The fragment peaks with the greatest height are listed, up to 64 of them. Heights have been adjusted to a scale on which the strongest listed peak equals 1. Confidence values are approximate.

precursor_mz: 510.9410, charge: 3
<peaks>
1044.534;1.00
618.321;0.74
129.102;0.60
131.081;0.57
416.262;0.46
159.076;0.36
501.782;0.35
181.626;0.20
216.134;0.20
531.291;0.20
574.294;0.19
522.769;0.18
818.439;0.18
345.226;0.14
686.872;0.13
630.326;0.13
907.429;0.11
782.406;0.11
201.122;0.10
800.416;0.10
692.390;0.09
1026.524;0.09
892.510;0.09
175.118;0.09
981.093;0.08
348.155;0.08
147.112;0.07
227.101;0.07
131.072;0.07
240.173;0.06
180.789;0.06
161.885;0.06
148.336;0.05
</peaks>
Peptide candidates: {"SALSKPESISDAAVR": 0.99}
Error: -2.5 ppm | Backbone bonds with an ion: 10 of 14 | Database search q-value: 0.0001
Fragment assignments: 175.118: y1, 345.226: y3, 416.262: y4, 531.291: y5, 618.321: y6, 818.439: y8, 1044.534: y10, 522.769: y10++, 630.326: y12++, 686.872: y13++, 159.076: b2, 800.416: b8, 1026.524: y10-H2O, 782.406: b8-H2O, 131.081: a2, 201.122: internal LS, 216.134: internal SK, 227.101: internal PE

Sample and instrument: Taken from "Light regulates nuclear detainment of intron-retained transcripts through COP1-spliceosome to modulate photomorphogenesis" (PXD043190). Material from Arabidopsis thaliana was analysed. Recorded for this sample: genotype: DCS1 overexpression (YFP tag); treatment: immunoprecipitation bait DCS1 (YFP tag). The sample was digested using trypsin. Fragment spectra were generated by HCD and measured on Orbitrap Fusion.